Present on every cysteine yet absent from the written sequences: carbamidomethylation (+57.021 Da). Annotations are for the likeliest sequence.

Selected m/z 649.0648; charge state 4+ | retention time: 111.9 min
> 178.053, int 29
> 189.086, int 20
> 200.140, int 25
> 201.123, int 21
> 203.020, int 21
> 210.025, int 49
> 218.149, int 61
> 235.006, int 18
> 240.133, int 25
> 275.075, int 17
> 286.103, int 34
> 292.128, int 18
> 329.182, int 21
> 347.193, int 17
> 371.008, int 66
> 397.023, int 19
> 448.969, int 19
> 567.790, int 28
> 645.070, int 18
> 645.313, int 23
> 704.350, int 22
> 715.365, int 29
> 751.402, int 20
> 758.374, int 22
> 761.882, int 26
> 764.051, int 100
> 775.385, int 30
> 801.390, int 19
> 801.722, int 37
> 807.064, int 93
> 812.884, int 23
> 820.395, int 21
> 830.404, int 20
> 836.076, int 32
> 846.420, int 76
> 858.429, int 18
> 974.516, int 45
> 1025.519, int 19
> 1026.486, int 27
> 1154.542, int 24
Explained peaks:
y2-H2O+	200.14
y2-NH3+	201.12
y2+	218.15
b3-H2O+	286.10
int(QY)	292.13
y3-H2O+	329.18
y3+	347.19
y6+	704.35
y19+++	764.05
y7+	775.39
y20+++	807.06
y21+++	836.08
y8+	846.42
y9+	974.52
Proposed peptides:
1. SSEFYRVTTEQYQKAAEEVEAK: 90%
Error: -1.6 ppm; Share of listed intensity explained: 48%; Source protein: MICOS complex subunit MIC19 (CHCHD3, Q9NX63); Taxon: Homo sapiens

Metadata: Species listed for the study: Homo sapiens and Mus musculus. The peptides come from proteins digested with trypsin. Spectra were acquired on Q Exactive.